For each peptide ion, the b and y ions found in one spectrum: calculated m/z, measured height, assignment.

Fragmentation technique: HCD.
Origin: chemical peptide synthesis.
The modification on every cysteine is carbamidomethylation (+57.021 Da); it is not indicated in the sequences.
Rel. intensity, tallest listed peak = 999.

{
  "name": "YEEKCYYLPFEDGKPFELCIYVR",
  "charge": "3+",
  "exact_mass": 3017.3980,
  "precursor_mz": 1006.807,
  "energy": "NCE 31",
  "peak_list": [[175.119, 80, "y1+"], [274.187, 20, "y2+"], [293.113, 200, "b2+"], [422.156, 80, "b3+"], [437.176, 10, "b6++"], [437.251, 60, "y3+"], [550.251, 40, "b4+"], [550.335, 20, "y4+"], [598.810, 90, "y9++"], [662.858, 30, "y10++"], [691.368, 20, "y11++"], [710.281, 70, "b5+"], [710.365, 50, "y5+"], [748.882, 20, "y12++"], [813.403, 20, "y13++"], [823.449, 110, "y6+"], [873.345, 60, "b6+"], [886.937, 20, "y14++"], [935.464, 210, "y15++"], [952.492, 110, "y7+"], [992.006, 40, "y16++"], [1036.408, 70, "b7+"], [1073.537, 30, "y17++"], [1099.560, 70, "y8+"], [1149.492, 110, "b8+"], [1155.069, 20, "y18++"], [1196.613, 999, "y9+"], [1235.084, 10, "y19++"], [1324.708, 30, "y10+"], [1381.730, 70, "y11+"], [1496.757, 40, "y12+"], [1625.799, 20, "y13+"], [1772.868, 10, "y14+"], [1869.920, 50, "y15+"]]
}

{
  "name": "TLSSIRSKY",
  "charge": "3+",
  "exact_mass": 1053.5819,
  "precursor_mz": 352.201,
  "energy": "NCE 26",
  "peak_list": [[182.081, 110, "y1+"], [215.139, 60, "b2+"], [333.700, 20, "y5++"], [377.216, 80, "y6++"], [420.732, 999, "y7++"], [477.274, 190, "y8++"], [553.309, 30, "y4+"], [666.393, 50, "y5+"], [753.425, 60, "y6+"], [840.457, 40, "y7+"]]
}

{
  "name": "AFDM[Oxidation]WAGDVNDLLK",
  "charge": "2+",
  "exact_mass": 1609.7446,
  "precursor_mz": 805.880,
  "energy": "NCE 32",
  "peak_list": [[147.113, 210, "y1+"], [219.113, 220, "b2+"], [260.197, 220, "y2+"], [334.140, 809, "b3+"], [373.281, 200, "y3+"], [481.175, 310, "b4+"], [488.308, 140, "y4+"], [565.796, 10, "y10++"], [602.351, 230, "y5+"], [667.254, 100, "b5+"], [701.419, 300, "y6+"], [738.292, 50, "b6+"], [816.446, 120, "y7+"], [873.468, 999, "y8+"], [910.340, 20, "b8+"], [944.505, 969, "y9+"], [1130.584, 470, "y10+"], [1238.478, 10, "b11+"], [1277.620, 30, "y11+"], [1392.646, 50, "y12+"]]
}

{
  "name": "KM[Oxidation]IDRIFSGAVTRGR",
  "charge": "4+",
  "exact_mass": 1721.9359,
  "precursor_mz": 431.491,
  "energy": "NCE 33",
  "peak_list": [[175.119, 243, "y1+"], [195.114, 54, "b3++"], [232.140, 54, "y2+"], [330.679, 27, "b5++"], [358.712, 135, "y7++"], [402.228, 297, "y8++"], [407.239, 486, "y11+++"], [445.581, 189, "y12+++"], [445.908, 135, "b12+++"], [475.762, 270, "y9++"], [483.276, 999, "y13+++"], [532.288, 783, "y14+++"], [568.300, 27, "b10++"], [716.416, 27, "y7+"]]
}